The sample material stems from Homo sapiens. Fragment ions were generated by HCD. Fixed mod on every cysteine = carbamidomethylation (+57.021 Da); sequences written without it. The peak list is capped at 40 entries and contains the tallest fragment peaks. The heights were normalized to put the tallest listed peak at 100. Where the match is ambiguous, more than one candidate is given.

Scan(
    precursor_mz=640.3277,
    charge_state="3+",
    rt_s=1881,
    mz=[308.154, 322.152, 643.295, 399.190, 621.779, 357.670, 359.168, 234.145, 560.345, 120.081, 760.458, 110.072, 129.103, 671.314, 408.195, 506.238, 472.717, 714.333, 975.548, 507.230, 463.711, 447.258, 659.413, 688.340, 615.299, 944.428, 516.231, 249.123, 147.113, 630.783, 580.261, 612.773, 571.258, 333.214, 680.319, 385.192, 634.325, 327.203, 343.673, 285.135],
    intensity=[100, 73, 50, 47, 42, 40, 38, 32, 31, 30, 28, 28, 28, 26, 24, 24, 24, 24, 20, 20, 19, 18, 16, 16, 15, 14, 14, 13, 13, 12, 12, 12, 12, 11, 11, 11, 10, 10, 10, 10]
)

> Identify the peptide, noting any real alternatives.
SRDFHATESQTVLNVSK - very high, 99%

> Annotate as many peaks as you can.
y1 +K = 147.113; y2 +S = 234.145; y3 +V = 333.214; y4 +N = 447.258; y5 +L = 560.345; y6 +V = 659.413; y7 +T = 760.458; y9 +SQ = 975.548; b3 +SRD = 359.168; b4 +F = 506.238; b5 +H = 643.295; b5++ = 322.152; b6 +A = 714.333; b6++ = 357.670; b7++ +T = 408.195; b8 +E = 944.428; b8++ = 472.717; b9++ +S = 516.231; b10++ +Q = 580.261; b11++ +T = 630.783; b12++ +V = 680.319; y1-H2O = 129.103; b7-H2O++ = 399.190; b8-H2O++ = 463.711; b9-H2O++ = 507.230; b10-H2O++ = 571.258; b11-H2O++ = 621.779; b12-H2O++ = 671.314; a5 = 615.299; prec-H2O+++ = 634.325; internal-FH = 285.135; internal-VLN = 327.203; immonium H = 110.072; immonium F = 120.081